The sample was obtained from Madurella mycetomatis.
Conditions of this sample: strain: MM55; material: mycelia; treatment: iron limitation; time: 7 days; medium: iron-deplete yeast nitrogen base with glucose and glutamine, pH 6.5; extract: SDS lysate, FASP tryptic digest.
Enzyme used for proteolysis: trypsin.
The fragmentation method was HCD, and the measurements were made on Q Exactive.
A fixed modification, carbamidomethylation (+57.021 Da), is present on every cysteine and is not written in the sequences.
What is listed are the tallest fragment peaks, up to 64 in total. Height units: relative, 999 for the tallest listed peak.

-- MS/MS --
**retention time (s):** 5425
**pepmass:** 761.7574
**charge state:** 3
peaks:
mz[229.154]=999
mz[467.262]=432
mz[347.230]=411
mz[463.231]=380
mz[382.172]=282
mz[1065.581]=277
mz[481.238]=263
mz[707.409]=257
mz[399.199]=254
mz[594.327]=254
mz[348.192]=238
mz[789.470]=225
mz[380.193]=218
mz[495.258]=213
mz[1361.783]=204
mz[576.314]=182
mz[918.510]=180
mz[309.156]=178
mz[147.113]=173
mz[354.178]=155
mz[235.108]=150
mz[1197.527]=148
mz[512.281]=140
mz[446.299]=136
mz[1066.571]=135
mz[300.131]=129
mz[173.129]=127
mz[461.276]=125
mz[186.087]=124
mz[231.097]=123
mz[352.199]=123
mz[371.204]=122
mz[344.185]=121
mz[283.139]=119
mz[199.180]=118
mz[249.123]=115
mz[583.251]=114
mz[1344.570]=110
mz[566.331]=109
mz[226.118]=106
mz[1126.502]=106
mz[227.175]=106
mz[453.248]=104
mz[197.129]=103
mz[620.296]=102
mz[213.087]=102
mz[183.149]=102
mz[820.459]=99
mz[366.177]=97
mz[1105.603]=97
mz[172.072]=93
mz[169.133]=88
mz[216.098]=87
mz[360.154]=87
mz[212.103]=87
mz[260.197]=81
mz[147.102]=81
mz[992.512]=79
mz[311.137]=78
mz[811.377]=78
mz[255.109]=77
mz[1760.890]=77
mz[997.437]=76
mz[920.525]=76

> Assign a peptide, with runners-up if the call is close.
1. GAGNVIPPNATLIFETELVSIK: almost certain, 99%

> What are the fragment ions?
| m/z | ion |
|---|---|
| 147.113 | y1 +K |
| 260.197 | y2 +I |
| 347.230 | y3 +S |
| 446.299 | y4 +V |
| 789.470 | y7 +TEL |
| 918.510 | y8 +E |
| 1065.581 | y9 +F |
| 186.087 | b3 +GAG |
| 300.131 | b4 +N |
| 399.199 | b5 +V |
| 512.281 | b6 +I |
| 992.512 | b11 |
| 1105.603 | b12 +L |
| 382.172 | b5-NH3 |
| 495.258 | b6-NH3 |
| 371.204 | a5 |
| 283.139 | internal-PNA |
| 309.156 | internal-PPN |
| 344.185 | internal-TEL |
| 380.193 | internal-PPNA |
| 481.238 | internal-PPNAT |
| 594.327 | internal-PPNATL |

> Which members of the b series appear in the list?
b3, b4, b5, b6, b11 and b12.

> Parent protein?
peptidylprolyl isomerase (MMYC01_207923, A0A175VSD8), residues 93 to 114.

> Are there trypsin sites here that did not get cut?
No.